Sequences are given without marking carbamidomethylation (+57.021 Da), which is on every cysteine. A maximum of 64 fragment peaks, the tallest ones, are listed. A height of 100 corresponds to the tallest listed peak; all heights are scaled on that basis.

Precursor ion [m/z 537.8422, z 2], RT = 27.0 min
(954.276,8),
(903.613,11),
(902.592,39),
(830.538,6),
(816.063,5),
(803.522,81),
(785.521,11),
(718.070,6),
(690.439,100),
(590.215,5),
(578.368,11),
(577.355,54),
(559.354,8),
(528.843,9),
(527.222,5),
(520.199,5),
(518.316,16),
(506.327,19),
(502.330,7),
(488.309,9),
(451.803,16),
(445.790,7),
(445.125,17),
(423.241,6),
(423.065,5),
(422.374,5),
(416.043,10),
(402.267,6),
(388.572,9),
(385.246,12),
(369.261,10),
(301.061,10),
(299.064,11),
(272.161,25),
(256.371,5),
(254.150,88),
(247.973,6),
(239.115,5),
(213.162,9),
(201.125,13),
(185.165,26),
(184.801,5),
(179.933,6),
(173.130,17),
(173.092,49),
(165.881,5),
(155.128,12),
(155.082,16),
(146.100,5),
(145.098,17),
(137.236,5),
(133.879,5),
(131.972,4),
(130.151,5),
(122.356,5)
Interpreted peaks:
155.128 → y1 +K[Label:13C(6)15N(2)]
369.261 → y3 +TI
506.327 → y4 +H
577.355 → y5 +A
690.439 → y6 +L
803.522 → y7 +I
402.267 → y7(2+)
902.592 → y8 +V
451.803 → y8(2+)
502.330 → y9(2+) +T
173.092 → b2 +AT
272.161 → b3 +V
385.246 → b4 +I
488.309 → y4-H2O
559.354 → y5-H2O
785.521 → y7-H2O
155.082 → b2-H2O
254.150 → b3-H2O
145.098 → a2
528.843 → parent-H2O(2+)
173.130 → internal TV-CO
185.165 → internal VI-CO
201.125 → internal TV
213.162 → internal VI
239.115 → internal HT
423.241 → internal LAHT
146.100 → a2 isotope
578.368 → y5 isotope
Best hit: ATVILAHTIK[Label:13C(6)15N(2)] (99%)
Modifications: a heavy SILAC label on K10; Calculated monoisotopic mass: 1073.6688 Da; Mass error: +0.9 ppm; Share of listed intensity explained: 78%; Bonds covered: 8 of 9; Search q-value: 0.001; Protein: Pyruvate dehydrogenase E1 component (aceE, P0AFG9); Organism: Escherichia coli; Neutral mass: 1073.670 Da

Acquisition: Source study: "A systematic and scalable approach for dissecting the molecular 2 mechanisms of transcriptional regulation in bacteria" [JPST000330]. This one is from Escherichia coli. SILAC-labelled E. coli lysates were enriched for proteins binding immobilised promoter DNA versus scrambled DNA, digested and analysed by LC-MS/MS on an LTQ Orbitrap Elite. Digestion: trypsin. Precursors were fragmented using HCD; instrument: LTQ Orbitrap Elite.